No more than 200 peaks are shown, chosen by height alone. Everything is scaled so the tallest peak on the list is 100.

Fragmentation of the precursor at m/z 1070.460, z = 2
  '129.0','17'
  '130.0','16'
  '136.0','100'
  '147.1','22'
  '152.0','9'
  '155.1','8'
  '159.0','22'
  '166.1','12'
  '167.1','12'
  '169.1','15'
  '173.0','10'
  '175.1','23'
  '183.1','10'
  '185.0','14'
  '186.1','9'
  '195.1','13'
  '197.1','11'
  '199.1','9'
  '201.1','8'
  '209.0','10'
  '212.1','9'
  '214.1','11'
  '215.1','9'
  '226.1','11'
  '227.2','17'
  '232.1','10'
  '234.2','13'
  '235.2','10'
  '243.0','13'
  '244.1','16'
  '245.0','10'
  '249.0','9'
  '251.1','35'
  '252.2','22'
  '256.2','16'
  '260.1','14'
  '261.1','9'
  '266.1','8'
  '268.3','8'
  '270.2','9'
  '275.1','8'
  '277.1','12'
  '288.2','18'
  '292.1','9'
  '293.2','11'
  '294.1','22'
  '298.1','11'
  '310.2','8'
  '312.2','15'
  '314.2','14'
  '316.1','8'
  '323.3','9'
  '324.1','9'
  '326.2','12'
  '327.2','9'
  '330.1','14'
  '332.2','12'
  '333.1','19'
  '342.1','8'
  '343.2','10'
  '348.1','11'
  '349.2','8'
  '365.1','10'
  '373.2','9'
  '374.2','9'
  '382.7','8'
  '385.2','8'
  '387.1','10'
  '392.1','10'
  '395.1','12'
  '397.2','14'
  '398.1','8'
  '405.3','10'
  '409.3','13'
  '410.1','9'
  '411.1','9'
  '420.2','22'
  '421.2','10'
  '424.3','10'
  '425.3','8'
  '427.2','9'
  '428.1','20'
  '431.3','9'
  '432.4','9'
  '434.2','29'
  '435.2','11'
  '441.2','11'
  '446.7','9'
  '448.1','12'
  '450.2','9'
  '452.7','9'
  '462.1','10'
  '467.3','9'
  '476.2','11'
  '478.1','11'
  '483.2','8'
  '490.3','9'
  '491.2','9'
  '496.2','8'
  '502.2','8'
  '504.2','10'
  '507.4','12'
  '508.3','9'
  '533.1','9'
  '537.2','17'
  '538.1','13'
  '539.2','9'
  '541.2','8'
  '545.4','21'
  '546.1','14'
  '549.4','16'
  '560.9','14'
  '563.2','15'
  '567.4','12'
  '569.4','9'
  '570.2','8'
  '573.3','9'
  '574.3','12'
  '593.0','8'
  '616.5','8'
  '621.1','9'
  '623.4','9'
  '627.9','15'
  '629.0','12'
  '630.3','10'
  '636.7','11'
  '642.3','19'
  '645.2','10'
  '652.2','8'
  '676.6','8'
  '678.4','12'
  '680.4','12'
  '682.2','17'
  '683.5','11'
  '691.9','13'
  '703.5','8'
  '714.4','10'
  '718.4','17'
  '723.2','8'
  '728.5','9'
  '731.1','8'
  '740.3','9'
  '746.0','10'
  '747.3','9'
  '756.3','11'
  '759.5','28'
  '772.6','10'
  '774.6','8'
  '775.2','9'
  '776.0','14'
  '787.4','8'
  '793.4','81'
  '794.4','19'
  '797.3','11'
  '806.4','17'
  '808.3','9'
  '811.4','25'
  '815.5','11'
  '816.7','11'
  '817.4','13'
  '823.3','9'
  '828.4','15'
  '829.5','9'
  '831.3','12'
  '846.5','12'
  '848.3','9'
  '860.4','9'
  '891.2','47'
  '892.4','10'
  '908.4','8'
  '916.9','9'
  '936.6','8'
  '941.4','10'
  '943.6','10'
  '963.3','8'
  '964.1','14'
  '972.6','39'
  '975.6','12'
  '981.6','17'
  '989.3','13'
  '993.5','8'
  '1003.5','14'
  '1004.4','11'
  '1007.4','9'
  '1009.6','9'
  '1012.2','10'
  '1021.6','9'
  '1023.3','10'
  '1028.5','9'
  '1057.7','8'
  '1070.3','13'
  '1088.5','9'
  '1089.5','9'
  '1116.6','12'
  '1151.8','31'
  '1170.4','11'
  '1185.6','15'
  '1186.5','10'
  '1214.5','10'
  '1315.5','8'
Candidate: HRGS[Phospho]EEDPLLS[Phospho]PVETWK
Probability correct: 0.99
Competing matches: none
Mods: phosphorylation on S4 and phosphorylation on S11
Calculated monoisotopic mass: 2138.9075 Da
Intensity explained: 19%
Bonds covered: 7 of 16
From protein: Rho GTPase-activating protein 5 (Arhgap5, P97393)
Protein positions: 1193-1209
Neutral mass: 2138.905 Da
Residues the ladder does not order: H1-R2, G3-D7, P8-L10, P12-V13, T15-W16
Peak assignments: 147.1 (y1), 159.0 (immonium W), 266.1 (a2), 277.1 (b2-NH3), 294.1 (b2), 323.3 (a3), 333.1 (y2 or b3-H2O), 420.2 (b4-H3PO4), 434.2 (y3), 435.2 (y3 isotope), 563.2 (y4), 630.3 (b5-NH3), 759.5 (y6), 793.4 (b7-H3PO4), 794.4 (b7-H3PO4 isotope), 828.4 (y7-H3PO4), 829.5 (y7-H3PO4 isotope), 891.2 (b7), 892.4 (b7 isotope), 908.4 (y7-H2O), 1003.5 (b9-H3PO4), 1004.4 (b9-H3PO4 isotope), 1116.6 (b10-H3PO4), 1151.8 (y10-H3PO4), 1214.5 (b10)

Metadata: Sample organism: Mus musculus. The instrument was Orbitrap Fusion Lumos. The fragment scans are low resolution (about ±0.5 m/z).